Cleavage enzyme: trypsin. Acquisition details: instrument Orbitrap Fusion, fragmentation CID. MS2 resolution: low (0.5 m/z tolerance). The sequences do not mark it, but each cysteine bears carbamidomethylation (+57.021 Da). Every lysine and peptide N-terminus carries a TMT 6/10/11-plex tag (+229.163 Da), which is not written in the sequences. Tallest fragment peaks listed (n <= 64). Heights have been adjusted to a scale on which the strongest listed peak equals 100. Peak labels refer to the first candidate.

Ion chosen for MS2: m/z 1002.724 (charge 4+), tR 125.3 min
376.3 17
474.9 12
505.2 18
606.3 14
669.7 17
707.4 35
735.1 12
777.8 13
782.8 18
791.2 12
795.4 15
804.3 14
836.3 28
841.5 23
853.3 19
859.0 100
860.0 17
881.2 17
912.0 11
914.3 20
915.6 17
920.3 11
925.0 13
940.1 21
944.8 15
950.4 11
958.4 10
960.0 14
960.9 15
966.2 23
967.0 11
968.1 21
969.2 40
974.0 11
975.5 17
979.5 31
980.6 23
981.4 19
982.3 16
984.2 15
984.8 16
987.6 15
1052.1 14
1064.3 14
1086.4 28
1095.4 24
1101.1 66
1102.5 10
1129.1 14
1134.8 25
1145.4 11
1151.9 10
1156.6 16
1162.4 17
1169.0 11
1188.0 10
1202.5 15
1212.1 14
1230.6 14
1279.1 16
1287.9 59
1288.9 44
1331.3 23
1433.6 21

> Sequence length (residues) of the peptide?
Length: 32 residues.

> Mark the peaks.
376.3 y1+, 505.2 y2+, 606.3 y3+, 707.4 y4+, 836.3 y5+, 859.0 b22+++, 912.0 b14++, 1086.4 y7+, 1101.1 b28+++, 1145.4 b19++, 1156.6 b8+, 1230.6 b21++, 1279.1 b22-H2O++, 1287.9 b22++, 1433.6 y10+

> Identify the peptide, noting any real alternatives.
1. RLLDDISNGYDDSEDGGHTLGDPSYSYETTEK [99%]